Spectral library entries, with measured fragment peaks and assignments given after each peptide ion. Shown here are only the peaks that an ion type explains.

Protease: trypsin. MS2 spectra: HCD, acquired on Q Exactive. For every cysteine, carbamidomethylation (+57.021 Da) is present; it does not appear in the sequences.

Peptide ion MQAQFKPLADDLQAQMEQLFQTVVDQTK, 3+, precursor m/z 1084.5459
230.114 23 internal QT
242.150 17 internal LQ
243.080 24 b2-17
244.093 19 internal DQ
248.160 38 y2
258.108 23 internal EQ
260.106 86 b2
261.091 17 internal ME
276.135 18 internal QF
276.171 17 internal FK
328.160 20 internal QAQ
331.144 44 b3
358.208 22 y3-18
359.193 33 y3-17
376.219 39 y3
389.149 30 internal QME
397.207 18 internal PLAD
459.201 25 b4
491.246 100 y4
512.236 21 internal PLADD
590.315 78 y5
606.270 26 b5
623.301 16 b11^2
689.381 23 y6
734.367 15 b6
779.390 15 b14^2
790.431 44 y7
901.467 20 y8-17
918.492 17 y8
1065.560 66 y9
1178.644 26 y10
1358.666 16 b12
1435.747 21 y12
Posterior probability: 99%

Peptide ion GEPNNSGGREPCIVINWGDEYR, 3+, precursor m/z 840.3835
175.119 47 y1
184.108 24 internal PN-28
185.165 29 internal IV-28
187.071 50 b2
212.103 100 internal PN
213.160 15 internal IV
258.090 21 internal PC
326.146 33 internal PNN
338.182 78 y2
413.179 14 y6^2
467.225 65 y3
639.274 50 y5
825.352 42 y6
939.397 78 y7
960.962 20 y16^2
1004.472 16 y17^2
1052.481 57 y8
1061.494 17 y18^2
1061.992 32 y18^2+i
1118.516 12 y19^2
1119.017 19 y19^2+i
1151.555 29 y9
1167.045 14 y20^2
Posterior probability: 99%

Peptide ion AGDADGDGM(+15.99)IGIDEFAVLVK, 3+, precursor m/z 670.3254
143.118 79 internal IG-28
147.113 84 y1
171.113 38 internal IG
185.165 28 internal VL-28
187.071 19 internal DA
201.123 20 internal ID-28
205.064 19 internal GM(+15.99)
213.160 24 internal VL
217.082 31 internal DE-28
219.113 22 internal FA
229.119 20 internal ID
244.093 100 b3
245.077 56 internal DE
246.181 61 y2
284.197 29 internal IGI
286.139 18 internal GID
287.134 18 a4
315.130 22 b4
318.181 25 internal FAV
359.265 91 y3
392.145 40 internal DEF
458.334 36 y4
463.183 54 internal DEFA
529.371 40 y5
641.216 24 b8-18
659.227 29 b8
676.440 44 y6
788.252 28 b9-18
805.485 24 y7
806.263 50 b9
920.509 78 y8
1090.617 31 y10
Posterior probability: 99%

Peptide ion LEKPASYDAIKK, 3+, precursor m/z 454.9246
101.108 2 Imm-K
102.055 6 Imm-E
129.102 100 y1-18
130.086 12 y1-17
136.076 32 Imm-Y
147.113 15 y1
215.139 15 a2
230.168 3 y4^2
243.134 5 b2
256.129 5 internal PAS
257.197 6 y2-18
275.208 14 y2
350.135 2 internal YDA
388.291 4 y3
437.167 3 internal ASYD
459.329 6 y4
496.776 7 y9^2
534.220 3 internal PASYD
560.822 2 y10^2
574.356 7 y5
824.452 3 y7
895.485 2 y8
992.540 6 y9
Posterior probability: 90%